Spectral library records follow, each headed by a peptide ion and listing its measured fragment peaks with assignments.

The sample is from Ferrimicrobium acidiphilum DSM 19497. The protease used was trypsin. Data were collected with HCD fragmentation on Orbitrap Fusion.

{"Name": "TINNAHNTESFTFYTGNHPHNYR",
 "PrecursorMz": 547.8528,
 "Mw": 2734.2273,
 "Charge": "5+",
 "mz": [187.1443, 215.1393, 221.1286, 249.1238, 283.1444, 318.1449, 343.6725, 365.8406, 382.1835, 410.1795, 412.1998, 420.1953, 452.2232, 463.2154, 463.5490, 469.2225, 489.2236, 497.7345, 524.2325, 532.7413, 539.2526, 539.7480, 541.7463, 545.2489, 549.7451, 550.2366, 558.7394, 573.2438, 589.2825, 592.2744, 592.7756, 601.2816, 606.2769, 606.7764, 620.7847, 621.2833, 622.2755, 626.5295, 626.7800, 627.0309, 629.7899, 643.2979, 648.2927, 656.8003, 665.8044, 686.3369, 694.3179, 694.8185, 703.3238, 703.8253, 744.8412, 753.8470, 781.3226, 823.3937, 850.3436, 868.3553, 994.4561, 995.4537, 997.4321, 1064.4706, 1082.4805, 1098.4553, 1229.5439, 1312.5869],
 "intensity": [457, 100, 71, 36, 56, 59, 59, 34, 39, 45, 48, 67, 41, 35, 40, 50, 47, 262, 34, 92, 44, 83, 88, 48, 63, 40, 46, 66, 45, 35, 42, 44, 43, 53, 151, 171, 54, 36, 72, 66, 999, 36, 62, 172, 93, 530, 76, 108, 372, 377, 64, 143, 68, 54, 80, 98, 34, 123, 39, 106, 147, 100, 38, 66],
 "label": ["a2", "b2", "internal-FT-CO", "internal-FT", "", "", "y5²⁺", "y9³⁺", "", "internal-TGNH", "y6²⁺", "y10³⁺", "y3", "", "", "y7²⁺", "b9-H2O²⁺", "y8²⁺", "", "b10-H2O²⁺", "y9-H2O²⁺", "y9-NH3²⁺", "b10²⁺", "", "", "", "", "", "y4", "", "", "", "b11-H2O²⁺", "b11-H2O²⁺ 13C", "y10-H2O²⁺", "y10-H2O²⁺ 13C", "", "", "", "", "y10²⁺", "", "", "b12-H2O²⁺", "b12²⁺", "y5", "y11-H2O²⁺", "y11-H2O²⁺ 13C", "y11²⁺", "y11²⁺ 13C", "y12-H2O²⁺", "y12²⁺", "", "y6", "", "", "y8", "b9", "", "b10-H2O", "b10", "", "b11", "b12-H2O"]}
Probability: 99%

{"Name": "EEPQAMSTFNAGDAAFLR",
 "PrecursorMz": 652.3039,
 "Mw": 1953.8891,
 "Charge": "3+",
 "mz": [158.0923, 175.1189, 186.0872, 213.0869, 226.1187, 231.0976, 241.0820, 259.0926, 262.1187, 288.2034, 297.1558, 363.1660, 408.1882, 428.1967, 429.1941, 435.2717, 450.1993, 466.1967, 474.7162, 488.1785, 497.2179, 506.3088, 515.2278, 521.2345, 537.2311, 541.2748, 555.2426, 560.6030, 577.3461, 580.2564, 581.2445, 598.2658, 610.2829, 616.2748, 668.2722, 686.2816, 692.3721, 723.3130, 725.3104, 727.3228, 749.3940, 755.3047, 763.3419, 773.3141, 820.4316, 830.4143, 831.4061, 838.3414, 840.3926, 848.9092, 856.3517, 874.3633, 877.3872, 878.3799, 917.4472, 934.4733, 948.4232, 1003.4202, 1021.4270, 1064.5175, 1081.5405, 1182.5920, 1269.6207, 1270.6255],
 "intensity": [32, 54, 28, 29, 154, 90, 67, 77, 85, 45, 129, 26, 28, 109, 26, 161, 63, 86, 112, 32, 27, 251, 33, 45, 160, 25, 139, 40, 404, 44, 27, 63, 24, 42, 71, 203, 245, 24, 25, 24, 999, 26, 41, 38, 411, 30, 25, 45, 33, 76, 63, 69, 50, 26, 74, 450, 40, 39, 44, 46, 82, 23, 34, 35],
 "label": ["y1-NH3", "y1", "internal-NA", "", "internal-PQ", "a2", "b2-H2O", "b2", "internal-FN", "y2", "internal-PQA", "internal-TFN", "", "internal-PQAM", "", "y3", "internal-STFN", "b4-H2O", "", "", "", "y4", "internal-PQAMS", "", "b5-H2O", "y10²⁺", "b5", "", "y5", "", "", "", "", "internal-PQAMST", "b6-H2O", "b6", "y6", "", "", "", "y7", "b7-H2O", "", "b7", "y8", "", "", "", "y16-NH3²⁺", "y16²⁺", "b8-H2O", "b8", "", "", "y9-NH3", "y9", "", "b9-H2O", "b9", "y10-NH3", "y10", "y11", "y12", "y12 13C"]}
Probability: 99%

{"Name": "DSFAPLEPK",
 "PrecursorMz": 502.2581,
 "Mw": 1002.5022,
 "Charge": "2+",
 "mz": [112.0513, 120.0807, 129.1021, 130.0502, 132.9760, 151.3888, 157.0607, 173.3833, 175.0714, 183.0761, 183.1479, 187.1443, 191.1178, 201.0872, 203.0666, 207.1128, 211.1436, 215.1396, 219.1130, 226.1548, 235.1065, 244.1660, 292.1770, 304.1292, 327.6953, 332.1245, 340.1873, 350.1354, 355.1985, 373.2106, 383.2303, 403.1689, 411.2250, 421.1712, 426.1682, 483.7899, 486.2911, 558.2926, 583.3461, 587.3524, 624.2944, 636.3814, 654.3835, 654.5076, 669.4213, 688.3987, 689.4005, 801.4528, 874.5439, 1002.3145],
 "intensity": [13, 457, 19, 36, 13, 14, 17, 48, 186, 17, 17, 24, 57, 21, 106, 34, 25, 32, 63, 31, 23, 324, 224, 101, 25, 366, 135, 176, 57, 52, 16, 22, 59, 61, 15, 15, 32, 37, 999, 51, 17, 18, 503, 26, 18, 69, 82, 296, 18, 17],
 "label": ["", "immonium F", "y1-H2O", "", "", "", "", "", "a2", "", "internal-PL-CO", "", "internal-FA-CO", "", "b2", "internal-SF-CO", "internal-PL", "", "internal-FA", "y2-H2O", "internal-SF", "y2", "y5²⁺", "", "y6²⁺", "b3-H2O", "internal-PLE", "b3", "y3-H2O", "y3", "", "", "internal-APLE", "b4", "", "", "y4", "", "y5", "", "", "", "y6", "", "", "", "", "y7", "", ""]}
Probability: 99%

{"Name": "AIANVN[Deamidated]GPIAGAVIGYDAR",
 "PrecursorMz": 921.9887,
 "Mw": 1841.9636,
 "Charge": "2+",
 "mz": [173.3820, 229.1184, 246.1555, 343.1617, 370.2086, 441.2865, 446.2362, 452.2520, 469.2765, 511.2510, 559.3224, 568.8021, 581.2659, 602.3352, 617.3290, 641.3328, 652.3165, 659.3753, 666.8673, 694.3499, 737.3861, 747.0742, 758.4457, 793.4182, 802.0737, 807.7375, 808.0709, 808.4106, 834.4460, 845.7515, 846.0922, 851.4565, 904.4709, 912.9827, 942.4149, 990.5080, 990.9932, 992.5093, 999.9935, 1002.4497, 1048.5315, 1091.5468, 1099.0410, 1127.0487, 1127.5642, 1128.0519, 1136.5969, 1171.5536, 1185.5049, 1188.5571, 1202.6461, 1211.1069, 1211.6011, 1228.6941, 1233.6486, 1259.6710, 1267.5643, 1284.5887, 1332.7156, 1374.7017, 1396.7703, 1413.8048, 1473.7643, 1479.7848],
 "intensity": [65, 55, 32, 38, 57, 36, 70, 47, 53, 29, 40, 32, 102, 30, 999, 29, 38, 36, 37, 67, 30, 26, 36, 32, 36, 147, 143, 89, 26, 34, 38, 26, 41, 41, 43, 37, 42, 125, 28, 34, 48, 27, 29, 53, 62, 70, 140, 43, 34, 75, 177, 87, 147, 41, 832, 116, 31, 50, 46, 402, 35, 36, 72, 39],
 "label": ["", "", "y2", "", "b4", "", "", "b5-NH3", "b5", "", "", "", "y5", "", "", "", "", "", "", "y6", "y15²⁺", "", "", "y7", "", "", "", "", "", "", "", "b9", "", "precursor-H2O²⁺", "", "", "", "y10", "", "", "", "", "", "", "", "", "", "", "", "", "y12", "", "", "", "", "y13", "", "", "", "y14", "", "", "y15", ""]}
Probability: 99%